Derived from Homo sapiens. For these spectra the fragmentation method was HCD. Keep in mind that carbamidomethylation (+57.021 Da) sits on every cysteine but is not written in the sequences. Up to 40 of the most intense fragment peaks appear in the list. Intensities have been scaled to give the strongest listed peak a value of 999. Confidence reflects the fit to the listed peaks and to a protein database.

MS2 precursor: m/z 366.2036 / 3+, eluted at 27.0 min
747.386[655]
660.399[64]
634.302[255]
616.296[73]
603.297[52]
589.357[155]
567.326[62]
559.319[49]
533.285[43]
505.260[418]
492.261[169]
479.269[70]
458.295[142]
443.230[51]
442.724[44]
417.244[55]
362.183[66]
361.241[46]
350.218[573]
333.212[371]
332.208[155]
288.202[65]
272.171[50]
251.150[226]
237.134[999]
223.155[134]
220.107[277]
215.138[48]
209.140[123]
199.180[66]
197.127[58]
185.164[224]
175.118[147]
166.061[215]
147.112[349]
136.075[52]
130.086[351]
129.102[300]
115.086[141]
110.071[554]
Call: LVHIEGDSVK
Match confidence: 99%
Next best: none found
Theoretical neutral mass: 1095.5924 Da; Error: -3.1 ppm; Cleavages seen: 7 of 9; Protein match: IQ domain-containing protein N (IQCN, Q9H0B3); Location: 271-280; Organism: Homo sapiens; Observed mass: 1095.589 Da; Order not shown by the fragments: G6-D7, S8-V9
Fragment annotation:
ion	m/z
imm H	110.071
y(1)-H2O	129.102
y(1)-NH3	130.086
y(1)	147.112
a(2)	185.164
int VH-CO	209.140
int HI-CO	223.155
int VH	237.134
int HI	251.150
b(3)-H2O	332.208
y(3)	333.212
b(3)	350.218
y(8)++	442.724
y(9)++	492.261
y(5)	505.260
y(6)-H2O	616.296
y(6)	634.302
y(7)	747.386